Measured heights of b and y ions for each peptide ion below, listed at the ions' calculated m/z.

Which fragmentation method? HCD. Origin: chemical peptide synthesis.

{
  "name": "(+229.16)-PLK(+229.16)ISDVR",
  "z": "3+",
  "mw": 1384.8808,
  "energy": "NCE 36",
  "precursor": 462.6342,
  "peakList": [[175.119, 17, "y1"], [274.187, 100, "y2"], [399.286, 8, "b3²⁺"], [440.307, 2, "b2"], [455.828, 4, "b4²⁺"], [499.344, 5, "b5²⁺"], [556.858, 96, "b6²⁺"], [589.330, 1, "y5"], [606.392, 3, "b7²⁺"]]
}

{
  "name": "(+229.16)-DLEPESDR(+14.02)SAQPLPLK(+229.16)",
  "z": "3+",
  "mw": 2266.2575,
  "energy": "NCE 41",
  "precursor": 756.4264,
  "peakList": [[293.710, 10, "y3²⁺"], [345.197, 88, "b1"], [376.276, 75, "y1"], [458.281, 32, "b2"], [489.360, 13, "y2"], [586.413, 100, "y3"], [587.324, 71, "b3"], [593.301, 2, "b8²⁺"], [626.901, 9, "y9²⁺"], [636.817, 2, "b9²⁺"], [672.336, 2, "b10²⁺"], [684.377, 3, "b4"], [699.497, 7, "y4"], [736.365, 8, "b11²⁺"], [784.891, 3, "b12²⁺"], [796.549, 18, "y5"], [813.419, 10, "b5"], [840.978, 5, "y13²⁺"], [900.451, 3, "b6"], [962.041, 1, "y15²⁺"], [1015.478, 11, "b7"], [1082.677, 2, "y8"], [1471.723, 1, "b11"]]
}

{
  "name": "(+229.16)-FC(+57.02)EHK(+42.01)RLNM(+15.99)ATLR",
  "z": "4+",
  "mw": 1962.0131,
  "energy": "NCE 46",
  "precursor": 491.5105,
  "peakList": [[175.119, 100, "y1"], [288.203, 39, "y2"], [377.197, 16, "b6³⁺"], [377.239, 67, "b1"], [389.251, 43, "y3"], [402.189, 11, "b4²⁺"], [414.892, 3, "b7³⁺"], [452.906, 13, "b8³⁺"], [460.288, 39, "y4"], [487.242, 10, "b5²⁺"], [537.269, 57, "b2"], [565.292, 11, "b6²⁺"], [621.834, 4, "b7²⁺"], [666.312, 41, "b3"], [678.856, 19, "b8²⁺"], [803.371, 14, "b4"]]
}

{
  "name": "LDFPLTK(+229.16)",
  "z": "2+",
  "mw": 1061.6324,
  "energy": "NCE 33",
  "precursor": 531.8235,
  "peakList": [[229.118, 30, "b2"], [344.234, 100, "y4²⁺"], [376.276, 31, "y1"], [417.768, 35, "y5²⁺"], [473.239, 4, "b4"], [477.323, 90, "y2"], [590.407, 49, "y3"], [687.460, 83, "y4"], [834.529, 4, "y5"], [949.556, 2, "y6"]]
}

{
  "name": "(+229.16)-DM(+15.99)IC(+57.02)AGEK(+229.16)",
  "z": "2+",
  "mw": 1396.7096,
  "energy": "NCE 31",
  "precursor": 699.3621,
  "peakList": [[345.197, 95, "b1"], [376.276, 100, "y1"], [492.233, 36, "b2"], [505.318, 10, "y2"], [562.340, 54, "y3"], [605.317, 41, "b3"], [633.377, 50, "y4"], [765.347, 28, "b4"], [793.408, 97, "y5"], [836.384, 18, "b5"], [906.492, 38, "y6"], [1022.448, 42, "b7"], [1053.527, 35, "y7"]]
}

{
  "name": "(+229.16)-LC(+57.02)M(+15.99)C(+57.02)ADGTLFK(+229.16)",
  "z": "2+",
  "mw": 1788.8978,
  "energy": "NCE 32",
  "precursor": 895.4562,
  "peakList": [[343.254, 47, "b1"], [376.276, 55, "y1"], [503.285, 27, "b2"], [523.344, 38, "y2"], [636.428, 21, "y3"], [650.320, 5, "b3"], [737.476, 7, "y4"], [794.497, 100, "y5"], [810.351, 5, "b4"], [881.388, 4, "b5"], [909.524, 18, "y6"], [980.561, 16, "y7"], [996.415, 28, "b6"], [1053.437, 2, "b7"], [1140.592, 15, "y8"], [1154.484, 6, "b8"], [1267.568, 6, "b9"], [1287.627, 2, "y9"], [1414.637, 6, "b10"], [1447.658, 6, "y10"]]
}

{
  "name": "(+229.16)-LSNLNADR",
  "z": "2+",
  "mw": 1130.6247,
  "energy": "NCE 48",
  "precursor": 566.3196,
  "peakList": [[175.119, 100, "y1"], [238.117, 1, "y4²⁺"], [290.146, 5, "y2"], [343.254, 19, "b1"], [361.183, 4, "y3"], [430.286, 19, "b2"], [475.226, 4, "y4"], [544.329, 43, "b3"], [588.310, 3, "y5"], [657.413, 8, "b4"], [702.353, 2, "y6"], [771.456, 6, "b5"], [789.385, 6, "y7"]]
}

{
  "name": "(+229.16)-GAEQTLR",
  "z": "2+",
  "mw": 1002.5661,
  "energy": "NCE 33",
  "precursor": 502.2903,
  "peakList": [[175.119, 100, "y1"], [287.192, 7, "b1"], [288.203, 10, "y2"], [358.229, 8, "b2"], [487.271, 43, "b3"], [517.309, 33, "y4"], [615.330, 34, "b4"], [716.378, 68, "b5"], [717.389, 23, "y6"], [829.462, 37, "b6"]]
}

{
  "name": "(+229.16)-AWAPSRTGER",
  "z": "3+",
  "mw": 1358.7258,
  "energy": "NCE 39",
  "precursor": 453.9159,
  "peakList": [[175.119, 93, "y1"], [301.207, 53, "b1"], [309.670, 3, "y5²⁺"], [361.183, 20, "y3"], [401.712, 20, "y7²⁺"], [437.230, 17, "y8²⁺"], [449.758, 13, "b6²⁺"], [462.231, 47, "y4"], [487.287, 93, "b2"], [528.793, 7, "b8²⁺"], [558.324, 100, "b3"], [593.314, 40, "b9²⁺"], [802.417, 7, "y7"]]
}

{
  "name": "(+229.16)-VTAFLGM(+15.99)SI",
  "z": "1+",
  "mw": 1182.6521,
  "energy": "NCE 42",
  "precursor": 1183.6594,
  "peakList": [[219.134, 3, "y2"], [329.239, 79, "b1"], [430.286, 98, "b2"], [501.323, 100, "b3"], [648.392, 43, "b4"], [761.476, 8, "b5"], [818.497, 8, "b6"]]
}

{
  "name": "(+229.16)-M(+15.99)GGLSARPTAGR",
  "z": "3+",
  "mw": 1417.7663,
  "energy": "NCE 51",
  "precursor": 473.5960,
  "peakList": [[175.119, 65, "y1"], [232.140, 10, "y2"], [251.143, 8, "y5²⁺"], [303.178, 21, "y3"], [329.193, 3, "y6²⁺"], [364.712, 12, "y7²⁺"], [377.206, 3, "b1"], [404.225, 26, "y4"], [408.228, 5, "y8²⁺"], [434.227, 5, "b2"], [464.770, 2, "y9²⁺"], [491.249, 7, "b3"], [493.281, 3, "y10²⁺"], [501.278, 100, "y5"], [521.791, 10, "y11²⁺"], [604.333, 2, "b4"]]
}

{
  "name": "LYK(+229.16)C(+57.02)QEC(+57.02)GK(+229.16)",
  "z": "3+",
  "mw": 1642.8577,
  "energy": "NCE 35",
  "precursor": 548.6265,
  "peakList": [[277.155, 14, "b2"], [297.168, 11, "y3²⁺"], [317.710, 7, "b3²⁺"], [376.276, 33, "y1"], [433.297, 87, "y2"], [593.328, 100, "y3"], [634.413, 36, "b3"], [684.362, 57, "y7²⁺"], [722.370, 66, "y4"], [765.894, 10, "y8²⁺"], [850.429, 12, "y5"], [1051.544, 6, "b6"]]
}

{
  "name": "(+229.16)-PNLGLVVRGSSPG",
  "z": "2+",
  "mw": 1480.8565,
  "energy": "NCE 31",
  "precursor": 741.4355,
  "peakList": [[173.092, 100, "y2"], [260.124, 22, "y3"], [441.266, 38, "b2"], [539.850, 74, "b8²⁺"], [554.350, 50, "b3"], [560.279, 14, "y6"], [611.371, 24, "b4"], [611.877, 28, "b10²⁺"], [655.393, 78, "b11²⁺"], [659.347, 16, "y7"], [703.919, 38, "b12²⁺"], [724.456, 52, "b5"], [758.416, 20, "y8"], [823.524, 58, "b6"], [871.500, 9, "y9"], [922.592, 32, "b7"], [928.521, 73, "y10"], [1041.605, 21, "y11"], [1309.779, 16, "b11"]]
}

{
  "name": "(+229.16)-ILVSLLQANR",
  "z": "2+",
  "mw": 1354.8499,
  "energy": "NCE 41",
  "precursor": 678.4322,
  "peakList": [[175.119, 61, "y1"], [289.162, 10, "y2"], [343.254, 100, "b1"], [360.199, 12, "y3"], [456.338, 74, "b2"], [488.258, 11, "y4"], [555.407, 44, "b3"], [601.342, 14, "y5"], [642.439, 77, "b4"], [714.426, 12, "y6"], [755.523, 64, "b5"], [801.458, 41, "y7"], [868.607, 31, "b6"], [900.526, 38, "y8"], [996.665, 10, "b7"], [1013.610, 76, "y9"], [1067.703, 3, "b8"]]
}